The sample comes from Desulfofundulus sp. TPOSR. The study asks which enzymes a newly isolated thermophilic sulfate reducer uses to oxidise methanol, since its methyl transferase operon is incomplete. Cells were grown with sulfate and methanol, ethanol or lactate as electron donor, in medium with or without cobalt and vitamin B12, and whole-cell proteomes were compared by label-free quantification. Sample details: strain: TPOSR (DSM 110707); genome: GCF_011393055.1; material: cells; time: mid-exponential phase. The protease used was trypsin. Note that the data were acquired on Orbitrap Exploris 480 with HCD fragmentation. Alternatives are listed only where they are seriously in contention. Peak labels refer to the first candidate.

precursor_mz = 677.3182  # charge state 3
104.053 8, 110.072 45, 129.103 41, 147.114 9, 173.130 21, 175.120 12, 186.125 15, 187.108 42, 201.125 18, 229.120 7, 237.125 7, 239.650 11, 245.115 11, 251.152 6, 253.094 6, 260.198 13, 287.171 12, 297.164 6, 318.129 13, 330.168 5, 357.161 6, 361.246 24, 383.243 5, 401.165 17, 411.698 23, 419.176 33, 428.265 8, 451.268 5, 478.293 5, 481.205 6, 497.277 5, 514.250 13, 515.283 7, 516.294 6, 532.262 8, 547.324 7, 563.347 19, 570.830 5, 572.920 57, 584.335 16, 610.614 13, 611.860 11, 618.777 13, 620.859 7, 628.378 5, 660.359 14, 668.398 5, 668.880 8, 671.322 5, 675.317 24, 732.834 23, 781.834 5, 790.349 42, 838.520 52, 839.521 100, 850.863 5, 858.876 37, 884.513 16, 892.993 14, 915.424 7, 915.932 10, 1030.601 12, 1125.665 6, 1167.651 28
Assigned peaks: 104.053 is imm(M); 110.072 is imm(H); 173.130 is a2; 175.120 is y1; 201.125 is b2; 239.650 is y3++; 297.164 is y4++; 411.698 is y6++; 451.268 is b4; 478.293 is y3; 481.205 is internal-IHDD; 572.920 is y14+++; 610.614 is y15+++; 618.777 is y10++; 671.322 is parent-H2O+++; 675.317 is y11++; 732.834 is y12++; 781.834 is y13-NH3++; 790.349 is y13++; 858.876 is y14++; 915.424 is y15++; 915.932 is y15++ 13C
Candidates:
1. SLIHDDLPAMDNDDFRR - probable, 90%
Modified residues: none; Monoisotopic mass: 2028.9323 Da; Cleavages seen: 10 of 16; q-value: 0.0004; Peptide ends: one end was not made by the enzyme; Order not shown by the fragments: S1-L2, P8-D11, N12-D13, F15-R16